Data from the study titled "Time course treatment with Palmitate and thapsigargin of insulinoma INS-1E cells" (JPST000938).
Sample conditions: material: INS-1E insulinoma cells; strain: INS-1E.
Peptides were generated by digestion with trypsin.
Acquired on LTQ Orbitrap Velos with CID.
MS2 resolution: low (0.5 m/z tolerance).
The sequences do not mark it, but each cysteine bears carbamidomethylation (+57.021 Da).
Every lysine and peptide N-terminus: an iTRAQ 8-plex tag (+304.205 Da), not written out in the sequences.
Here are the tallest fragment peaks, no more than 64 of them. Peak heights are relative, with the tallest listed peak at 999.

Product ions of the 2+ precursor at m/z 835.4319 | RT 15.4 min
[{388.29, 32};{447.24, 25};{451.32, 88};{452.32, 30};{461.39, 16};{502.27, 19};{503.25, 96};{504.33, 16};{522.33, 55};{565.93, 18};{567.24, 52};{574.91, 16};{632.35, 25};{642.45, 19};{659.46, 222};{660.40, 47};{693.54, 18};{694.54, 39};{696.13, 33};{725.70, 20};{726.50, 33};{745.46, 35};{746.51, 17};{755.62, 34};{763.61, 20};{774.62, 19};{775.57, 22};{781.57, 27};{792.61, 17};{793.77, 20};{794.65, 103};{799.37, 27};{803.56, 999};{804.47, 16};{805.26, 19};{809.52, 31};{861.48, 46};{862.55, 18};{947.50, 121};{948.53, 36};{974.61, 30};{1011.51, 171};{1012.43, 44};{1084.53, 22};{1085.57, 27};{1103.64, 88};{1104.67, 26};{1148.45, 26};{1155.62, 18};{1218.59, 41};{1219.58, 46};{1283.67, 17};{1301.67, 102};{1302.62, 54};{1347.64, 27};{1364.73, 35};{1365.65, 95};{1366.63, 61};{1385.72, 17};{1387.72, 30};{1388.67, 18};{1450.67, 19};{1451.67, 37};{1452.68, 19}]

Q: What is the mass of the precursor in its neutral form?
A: That works out to 1668.849 Da: (m/z − 1.00728) × 2.

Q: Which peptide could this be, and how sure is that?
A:
1. M(+15.99)DEISDHAK	99%

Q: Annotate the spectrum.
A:
y1 451.32
y2 522.33
b2 567.24
y3 659.46
y3 iso1 660.40
b4 809.52
y5 861.48
y5 iso1 862.55
y6 974.61
b6 1011.51
b6 iso1 1012.43
y7-18 1085.57
y7 1103.64
y7 iso1 1104.67
b7 1148.45
y8 1218.59
b8 1219.58

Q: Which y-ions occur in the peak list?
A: y1, y2, y3, y5, y6, y7 and y8.

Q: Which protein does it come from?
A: Eukaryotic translation initiation factor 5 (Eif5, Q07205, Rattus norvegicus), residues 214 to 222; it is shared, with other genes numbering 1.

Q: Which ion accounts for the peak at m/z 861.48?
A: That's y5 at m/z 861.48, in other words the last 5 residues (SDHAK), charge 1+.

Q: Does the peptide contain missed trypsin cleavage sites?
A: The peptide contains none.